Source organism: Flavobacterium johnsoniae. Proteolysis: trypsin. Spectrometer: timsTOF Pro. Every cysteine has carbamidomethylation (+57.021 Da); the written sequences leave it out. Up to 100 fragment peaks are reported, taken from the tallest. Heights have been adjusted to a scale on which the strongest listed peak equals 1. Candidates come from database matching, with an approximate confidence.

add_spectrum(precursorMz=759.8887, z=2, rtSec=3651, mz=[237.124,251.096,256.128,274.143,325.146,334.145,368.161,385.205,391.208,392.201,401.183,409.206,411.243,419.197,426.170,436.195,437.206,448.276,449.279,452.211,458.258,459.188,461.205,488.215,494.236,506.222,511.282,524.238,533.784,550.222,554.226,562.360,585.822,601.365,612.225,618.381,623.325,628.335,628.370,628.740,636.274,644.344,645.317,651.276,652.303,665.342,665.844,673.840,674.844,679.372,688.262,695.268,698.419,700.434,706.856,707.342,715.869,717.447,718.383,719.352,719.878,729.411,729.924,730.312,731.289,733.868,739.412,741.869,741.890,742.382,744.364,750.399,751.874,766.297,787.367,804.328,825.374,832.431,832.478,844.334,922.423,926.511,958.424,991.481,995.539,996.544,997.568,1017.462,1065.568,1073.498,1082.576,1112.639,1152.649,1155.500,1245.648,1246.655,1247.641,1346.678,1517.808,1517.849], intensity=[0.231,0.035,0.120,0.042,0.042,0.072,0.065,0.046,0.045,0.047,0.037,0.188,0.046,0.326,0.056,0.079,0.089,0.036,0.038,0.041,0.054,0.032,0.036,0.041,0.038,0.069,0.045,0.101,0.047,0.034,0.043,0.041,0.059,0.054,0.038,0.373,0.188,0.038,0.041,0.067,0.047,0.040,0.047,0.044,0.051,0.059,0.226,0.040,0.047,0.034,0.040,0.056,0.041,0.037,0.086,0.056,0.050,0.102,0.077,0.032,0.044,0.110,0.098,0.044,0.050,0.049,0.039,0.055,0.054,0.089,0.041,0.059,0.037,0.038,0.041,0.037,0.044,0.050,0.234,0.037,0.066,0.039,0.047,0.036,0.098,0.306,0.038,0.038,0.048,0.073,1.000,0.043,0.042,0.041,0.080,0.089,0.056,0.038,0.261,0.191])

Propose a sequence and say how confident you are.
ATTYSYDVGLTSLK
Confidence: secure, 99%

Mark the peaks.
ion	m/z
b3-H2O	256.128
b3	274.143
a4	409.206
b4-H2O	419.197
b4	437.206
y4	448.276
b5-H2O	506.222
b5	524.238
y6-NH3	601.365
y6	618.381
y11^2+	623.325
y12-NH3^2+	665.342
y12^2+	673.840
y7-NH3	700.434
y13-NH3^2+	715.869
y7	717.447
y8	832.478
b9	958.424
y9	995.539
y10	1082.576
y11	1245.648
y11 iso1	1246.655
y12	1346.678

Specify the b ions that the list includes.
b3, b4, b5 and b9.

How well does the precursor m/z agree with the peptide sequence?
Expected m/z 759.8879; deviation +1.0 ppm.